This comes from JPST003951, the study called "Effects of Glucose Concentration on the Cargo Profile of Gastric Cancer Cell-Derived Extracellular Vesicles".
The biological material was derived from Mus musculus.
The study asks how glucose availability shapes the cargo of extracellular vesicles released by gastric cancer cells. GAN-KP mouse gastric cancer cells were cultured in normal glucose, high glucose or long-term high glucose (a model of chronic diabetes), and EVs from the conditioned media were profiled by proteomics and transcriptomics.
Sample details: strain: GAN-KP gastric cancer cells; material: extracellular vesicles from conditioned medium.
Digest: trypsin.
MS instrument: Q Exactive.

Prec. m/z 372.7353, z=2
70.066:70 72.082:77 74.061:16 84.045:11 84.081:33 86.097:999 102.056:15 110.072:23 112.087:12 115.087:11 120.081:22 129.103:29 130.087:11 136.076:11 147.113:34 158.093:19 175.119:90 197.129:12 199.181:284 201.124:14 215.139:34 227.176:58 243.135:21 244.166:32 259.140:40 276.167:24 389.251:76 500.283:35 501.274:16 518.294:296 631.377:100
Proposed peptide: ILEGGKK - low, 50%; or LLDAKGK - low, 45%
Assignments (best match): y1 (147.113), y4 (389.251), y5 (518.294), y6 (631.377), b2 (227.176), y1-H2O (129.103), y1-NH3 (130.087), y5-H2O (500.283), a2 (199.181), internal LE-CO (215.139), internal LE (243.135), imm(E-H2O) (84.045), imm(K-NH3) (84.081), imm(L/I) (86.097), imm(E) (102.056)